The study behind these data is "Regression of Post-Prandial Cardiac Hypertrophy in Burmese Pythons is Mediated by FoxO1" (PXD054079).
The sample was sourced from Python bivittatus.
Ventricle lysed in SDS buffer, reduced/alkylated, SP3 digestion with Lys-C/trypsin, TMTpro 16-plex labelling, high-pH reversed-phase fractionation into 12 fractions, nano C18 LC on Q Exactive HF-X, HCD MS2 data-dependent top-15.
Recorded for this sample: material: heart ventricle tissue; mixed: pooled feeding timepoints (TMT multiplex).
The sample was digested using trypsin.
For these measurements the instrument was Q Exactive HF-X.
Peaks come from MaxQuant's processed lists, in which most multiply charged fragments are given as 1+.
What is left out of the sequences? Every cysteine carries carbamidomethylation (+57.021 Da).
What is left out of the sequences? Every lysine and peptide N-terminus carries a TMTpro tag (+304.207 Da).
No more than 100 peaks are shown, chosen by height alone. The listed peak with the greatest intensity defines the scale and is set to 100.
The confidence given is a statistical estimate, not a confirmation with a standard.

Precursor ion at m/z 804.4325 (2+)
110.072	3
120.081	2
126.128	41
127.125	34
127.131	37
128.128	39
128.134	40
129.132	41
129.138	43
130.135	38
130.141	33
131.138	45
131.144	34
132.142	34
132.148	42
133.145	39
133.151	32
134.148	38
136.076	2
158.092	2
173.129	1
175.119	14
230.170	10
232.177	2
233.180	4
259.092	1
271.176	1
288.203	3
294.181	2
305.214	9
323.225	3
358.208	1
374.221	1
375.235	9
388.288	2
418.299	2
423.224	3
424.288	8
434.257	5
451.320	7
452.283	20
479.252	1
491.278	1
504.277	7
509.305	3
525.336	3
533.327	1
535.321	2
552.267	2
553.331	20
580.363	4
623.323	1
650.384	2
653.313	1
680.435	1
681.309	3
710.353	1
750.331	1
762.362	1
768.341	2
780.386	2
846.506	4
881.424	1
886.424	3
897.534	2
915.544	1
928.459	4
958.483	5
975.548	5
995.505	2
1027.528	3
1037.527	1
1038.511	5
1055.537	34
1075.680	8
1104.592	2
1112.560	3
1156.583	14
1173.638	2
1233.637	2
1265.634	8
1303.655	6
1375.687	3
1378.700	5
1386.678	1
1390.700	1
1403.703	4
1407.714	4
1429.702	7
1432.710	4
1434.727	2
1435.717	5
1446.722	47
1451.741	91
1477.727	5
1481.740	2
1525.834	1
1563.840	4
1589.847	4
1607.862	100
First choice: FTPPVEEESIR - 99%
Theoretical neutral mass: 1606.8527 Da; Share of listed intensity explained: 75%; Bonds covered: 9 of 10; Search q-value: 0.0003; Species: Python bivittatus; Measured neutral mass: 1606.850 Da; Residues the ladder does not order: P4-V5
Fragment ions: 120.081 is Imm-F | 126.128 is tag reporter | 127.125 is tag reporter | 127.131 is tag reporter | 128.128 is tag reporter | 128.134 is tag reporter | 129.132 is tag reporter | 129.138 is tag reporter | 130.135 is tag reporter | 130.141 is tag reporter | 131.138 is tag reporter | 131.144 is tag reporter | 132.142 is tag reporter | 132.148 is tag reporter | 133.145 is tag reporter | 133.151 is tag reporter | 134.148 is tag reporter | 158.092 is y1-NH3 | 175.119 is y1 | 271.176 is y2-NH3 | 288.203 is y2 | 294.181 is int. PPV | 305.214 is tag ion | 358.208 is y3-NH3 | 375.235 is y3 | 423.224 is int. PPVE | 424.288 is a1 | 452.283 is b1 | 504.277 is y4 | 525.336 is a2 | 535.321 is b2-H2O | 552.267 is int. PPVEE | 553.331 is b2 | 650.384 is b3 | 681.309 is int. PPVEEE | 762.362 is y6 | 846.506 is b5 | 958.483 is y8 | 975.548 is b6 | 1037.527 is y9-H2O | 1038.511 is y9-NH3 | 1055.537 is y9 | 1104.592 is b7 | 1156.583 is y10 | 1233.637 is b8 | 1607.862 is precursor